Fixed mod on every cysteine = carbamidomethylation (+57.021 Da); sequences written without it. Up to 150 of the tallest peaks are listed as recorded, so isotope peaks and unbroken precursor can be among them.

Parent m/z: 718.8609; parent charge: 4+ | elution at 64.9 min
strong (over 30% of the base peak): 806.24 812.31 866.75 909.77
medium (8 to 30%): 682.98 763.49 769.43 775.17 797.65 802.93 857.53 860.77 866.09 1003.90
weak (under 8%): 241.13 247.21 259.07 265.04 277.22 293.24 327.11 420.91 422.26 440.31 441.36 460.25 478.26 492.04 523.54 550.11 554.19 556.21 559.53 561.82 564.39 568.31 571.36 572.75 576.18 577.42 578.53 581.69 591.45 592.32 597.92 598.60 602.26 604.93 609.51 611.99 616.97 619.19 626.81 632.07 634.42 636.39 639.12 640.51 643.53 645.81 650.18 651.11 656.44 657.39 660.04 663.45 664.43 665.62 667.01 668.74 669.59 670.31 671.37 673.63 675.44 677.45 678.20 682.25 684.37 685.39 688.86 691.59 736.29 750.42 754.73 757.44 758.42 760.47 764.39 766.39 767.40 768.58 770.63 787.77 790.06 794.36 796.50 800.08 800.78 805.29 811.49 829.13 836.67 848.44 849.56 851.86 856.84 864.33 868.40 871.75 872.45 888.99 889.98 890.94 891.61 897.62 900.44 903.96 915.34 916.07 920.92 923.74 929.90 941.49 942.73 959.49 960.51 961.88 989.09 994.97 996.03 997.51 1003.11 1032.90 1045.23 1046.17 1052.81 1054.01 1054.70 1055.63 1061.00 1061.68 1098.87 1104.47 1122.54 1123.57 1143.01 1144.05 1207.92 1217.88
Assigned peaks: {"259.07": "y_2-H2O+", "766.39": "y_6+", "767.40": "y_6+ isotope", "769.43": "b_7+", "770.63": "b_7+ isotope", "866.09": "b_22+++", "866.75": "b_15++", "1003.11": "y_16++", "1003.90": "b_17++"}
Potential peptides:
- IAKKTNLVNDLDNRHCLTPTQYEE, probability 99%
Modified residues: only the fixed ones | Calculated monoisotopic mass: 2871.4185 Da | Intensity explained: 17% | Protein match: Hydroxymethylglutaryl-CoA synthase (hcs1, P54874) | Protein's organism: Schizosaccharomyces pombe | Precursor neutral mass: 2871.414 Da | Stretches of unproven order: I1-L7, N9-H15, C16-L17, P19-Y22

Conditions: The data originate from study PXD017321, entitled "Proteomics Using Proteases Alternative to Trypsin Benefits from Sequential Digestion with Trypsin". The sample was obtained from Schizosaccharomyces pombe OY26. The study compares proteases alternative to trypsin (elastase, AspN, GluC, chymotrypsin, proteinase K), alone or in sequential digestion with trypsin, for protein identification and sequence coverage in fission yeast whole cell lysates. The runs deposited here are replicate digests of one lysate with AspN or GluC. Sample conditions: strain: oy26; material: whole cell lysate; extract: in-gel digest with GluC. Digestion protease: Glu-C. Mass spectrometer LTQ Orbitrap Elite, fragmentation CID. Fragment m/z values are accurate only to about 0.5.